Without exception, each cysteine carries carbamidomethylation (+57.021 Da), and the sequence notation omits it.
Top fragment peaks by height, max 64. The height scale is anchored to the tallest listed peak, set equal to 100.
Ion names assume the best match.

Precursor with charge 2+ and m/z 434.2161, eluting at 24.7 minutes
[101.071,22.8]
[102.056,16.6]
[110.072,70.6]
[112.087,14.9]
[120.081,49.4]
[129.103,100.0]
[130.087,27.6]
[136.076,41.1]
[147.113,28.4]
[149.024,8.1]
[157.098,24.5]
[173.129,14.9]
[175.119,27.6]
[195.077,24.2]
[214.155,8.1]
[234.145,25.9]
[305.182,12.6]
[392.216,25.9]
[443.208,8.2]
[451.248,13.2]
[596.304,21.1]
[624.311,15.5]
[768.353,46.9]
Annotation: 147.11 (y1) | 234.15 (y2) | 305.18 (y3) | 392.22 (y4) | 596.30 (y6) | 768.35 (y8) | 157.10 (b2) | 130.09 (y1-NH3) | 129.10 (a2) | 120.08 (imm. F)
Candidate peptides:
1) VGDGFSASK (prob. 99%)
Mass error: +4.9 ppm; Bonds covered: 7 of 8; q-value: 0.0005; Taxon: Equus caballus; Precursor neutral mass: 866.418 Da; Order not shown by the fragments: G4-F5

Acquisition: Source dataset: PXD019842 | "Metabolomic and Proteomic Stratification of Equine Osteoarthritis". This sample is of Equus caballus origin. Conditions of this sample: material: synovial fluid; extract: ProteoMiner depleted. Digested with trypsin. For these measurements the instrument was Q Exactive.